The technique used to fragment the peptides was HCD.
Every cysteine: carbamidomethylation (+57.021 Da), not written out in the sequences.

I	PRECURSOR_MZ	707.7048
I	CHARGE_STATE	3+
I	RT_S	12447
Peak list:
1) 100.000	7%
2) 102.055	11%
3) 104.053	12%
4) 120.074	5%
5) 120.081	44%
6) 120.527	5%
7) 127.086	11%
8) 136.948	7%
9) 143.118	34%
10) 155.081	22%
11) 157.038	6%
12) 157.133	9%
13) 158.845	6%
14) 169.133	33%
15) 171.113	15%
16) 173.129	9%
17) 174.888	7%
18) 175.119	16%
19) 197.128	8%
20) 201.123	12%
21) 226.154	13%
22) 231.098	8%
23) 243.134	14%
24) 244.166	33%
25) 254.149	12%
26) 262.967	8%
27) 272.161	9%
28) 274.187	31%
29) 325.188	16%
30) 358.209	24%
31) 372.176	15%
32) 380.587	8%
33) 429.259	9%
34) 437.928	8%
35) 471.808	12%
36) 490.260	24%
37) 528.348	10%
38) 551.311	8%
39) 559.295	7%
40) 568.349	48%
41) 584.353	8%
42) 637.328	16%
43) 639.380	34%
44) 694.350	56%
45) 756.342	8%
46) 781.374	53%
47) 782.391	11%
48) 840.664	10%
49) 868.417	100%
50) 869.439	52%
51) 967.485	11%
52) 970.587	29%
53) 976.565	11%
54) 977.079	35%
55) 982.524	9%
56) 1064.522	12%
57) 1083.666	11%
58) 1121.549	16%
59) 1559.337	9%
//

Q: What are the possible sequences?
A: LASILEELMGPVSSGFSEVR 0.98

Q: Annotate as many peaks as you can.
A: 868.417 y8 | 694.350 y6 | 781.374 y7 | 120.081 imm F | 169.133 internal PV-CO | 244.166 a3 | 274.187 y2 | 490.260 y4 | 155.081 internal GP | 175.119 y1 | 1121.549 y11 | 637.328 y5 | 372.176 internal LEE | 243.134 internal LE | 201.123 internal SI | 1064.522 y10 | 254.149 b3-H2O | 104.053 imm M | 127.086 internal GP-CO | 967.485 y9 | 102.055 imm E | 982.524 b9-H2O | 272.161 b3 | 173.129 internal SI-CO | 157.133 a2 | 197.128 internal PV

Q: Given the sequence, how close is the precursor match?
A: With a calculated m/z of 707.7014, the error comes to +4.8 ppm.

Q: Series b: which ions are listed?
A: b3.

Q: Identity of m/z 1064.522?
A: For m/z 1064.522, the assignment is y10: the last 10 residues (PVSSGFSEVR), charge 1+.